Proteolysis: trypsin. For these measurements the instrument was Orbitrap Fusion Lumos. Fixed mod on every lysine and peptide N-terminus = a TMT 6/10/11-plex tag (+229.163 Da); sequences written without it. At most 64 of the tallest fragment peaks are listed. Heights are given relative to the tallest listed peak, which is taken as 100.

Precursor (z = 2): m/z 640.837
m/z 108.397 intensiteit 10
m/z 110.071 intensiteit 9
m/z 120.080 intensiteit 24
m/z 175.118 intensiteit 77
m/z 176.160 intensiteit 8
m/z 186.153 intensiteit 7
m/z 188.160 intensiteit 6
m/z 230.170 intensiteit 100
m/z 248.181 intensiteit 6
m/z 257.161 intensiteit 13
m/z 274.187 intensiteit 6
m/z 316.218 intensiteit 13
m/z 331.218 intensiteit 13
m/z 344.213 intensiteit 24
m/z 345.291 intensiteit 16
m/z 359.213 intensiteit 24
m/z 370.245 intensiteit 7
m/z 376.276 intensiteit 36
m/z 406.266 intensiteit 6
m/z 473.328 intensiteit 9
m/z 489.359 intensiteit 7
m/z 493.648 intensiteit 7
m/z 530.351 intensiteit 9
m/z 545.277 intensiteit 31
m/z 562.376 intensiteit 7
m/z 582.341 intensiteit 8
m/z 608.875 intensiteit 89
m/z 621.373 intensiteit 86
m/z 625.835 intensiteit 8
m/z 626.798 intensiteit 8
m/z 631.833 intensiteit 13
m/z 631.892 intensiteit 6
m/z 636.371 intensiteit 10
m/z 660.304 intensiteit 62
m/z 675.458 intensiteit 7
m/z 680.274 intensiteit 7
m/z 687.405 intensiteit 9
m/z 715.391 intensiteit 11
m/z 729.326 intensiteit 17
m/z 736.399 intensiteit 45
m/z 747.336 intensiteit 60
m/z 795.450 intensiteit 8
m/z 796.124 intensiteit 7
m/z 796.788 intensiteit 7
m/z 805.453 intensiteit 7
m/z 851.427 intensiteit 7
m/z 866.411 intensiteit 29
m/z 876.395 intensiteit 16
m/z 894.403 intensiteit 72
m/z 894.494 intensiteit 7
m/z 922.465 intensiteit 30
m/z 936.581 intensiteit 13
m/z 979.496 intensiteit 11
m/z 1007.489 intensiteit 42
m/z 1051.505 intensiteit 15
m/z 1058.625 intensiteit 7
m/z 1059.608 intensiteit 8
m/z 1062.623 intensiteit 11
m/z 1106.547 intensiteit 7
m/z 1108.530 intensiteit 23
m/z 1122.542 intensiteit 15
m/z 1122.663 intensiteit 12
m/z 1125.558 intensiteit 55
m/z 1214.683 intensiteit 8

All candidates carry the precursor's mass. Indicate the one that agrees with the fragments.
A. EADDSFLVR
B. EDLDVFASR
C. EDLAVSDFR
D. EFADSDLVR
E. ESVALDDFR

Select A (EADDSFLVR).

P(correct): 99%
Peak annotations: {"120.080": "Imm-F", "175.118": "y1", "230.170": "whole tag", "257.161": "y2-NH3", "274.187": "y2", "331.218": "a1", "359.213": "b1", "370.245": "y3-NH3", "545.277": "b3", "621.373": "y5", "631.833": "p-H2O²⁺", "660.304": "b4", "729.326": "b5-H2O", "736.399": "y6", "747.336": "b5", "851.427": "y7", "866.411": "a6", "876.395": "b6-H2O", "894.403": "b6", "922.465": "y8", "979.496": "a7", "1007.489": "b7", "1106.547": "b8"}